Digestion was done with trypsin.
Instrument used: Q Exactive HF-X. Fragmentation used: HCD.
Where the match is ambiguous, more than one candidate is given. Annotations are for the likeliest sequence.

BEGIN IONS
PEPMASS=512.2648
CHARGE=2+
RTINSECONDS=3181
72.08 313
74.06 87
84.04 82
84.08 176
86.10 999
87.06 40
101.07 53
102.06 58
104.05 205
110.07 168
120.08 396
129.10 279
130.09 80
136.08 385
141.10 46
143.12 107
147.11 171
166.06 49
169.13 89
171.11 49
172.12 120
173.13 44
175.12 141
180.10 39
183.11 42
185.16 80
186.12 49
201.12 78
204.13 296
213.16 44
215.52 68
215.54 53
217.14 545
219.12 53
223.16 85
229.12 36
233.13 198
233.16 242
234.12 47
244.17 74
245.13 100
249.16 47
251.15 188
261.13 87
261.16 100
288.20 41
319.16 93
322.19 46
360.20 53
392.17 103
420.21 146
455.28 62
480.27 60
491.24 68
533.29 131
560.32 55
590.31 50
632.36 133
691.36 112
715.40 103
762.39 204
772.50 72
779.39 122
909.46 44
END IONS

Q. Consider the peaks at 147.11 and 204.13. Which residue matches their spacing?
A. Gap: 57.02 | Match: glycine (G) | Residue mass: 57.02

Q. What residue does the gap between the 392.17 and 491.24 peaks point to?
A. The gap equals 99.07 and corresponds to valine (V), which has a residue mass of 99.07.

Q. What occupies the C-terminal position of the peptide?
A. K, that is, lysine.

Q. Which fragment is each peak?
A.
147.11	y1 +K
204.13	y2 +G
319.16	y3 +D
420.21	y4 +T
533.29	y5 +I
632.36	y6 +V
779.39	y7 +M(ox)
245.13	b2 +MI
392.17	b3 +M(ox)
491.24	b4 +V
129.10	y1-H2O
130.09	y1-NH3
186.12	y2-H2O
715.40	y7-CH4SO
217.14	a2
480.27	p-CH4SO++
185.16	internal VI-CO
213.16	internal VI
233.13	internal IM(ox)-CO
261.13	internal IM(ox)
360.20	internal IM(ox)V
72.08	imm(V)
74.06	imm(T)
84.08	imm(K-NH3)
86.10	imm(L/I)
104.05	imm(M)

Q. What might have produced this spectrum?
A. MIM(ox)VITDGK (confidence 98%)

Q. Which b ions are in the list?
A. b2, b3 and b4.

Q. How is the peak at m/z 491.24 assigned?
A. What appears at m/z 491.24 is b4, namely the first 4 residues (MIMV), charge 1+.

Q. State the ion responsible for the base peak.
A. That's imm(L/I) at m/z 86.10, in other words the immonium ion of leucine or isoleucine.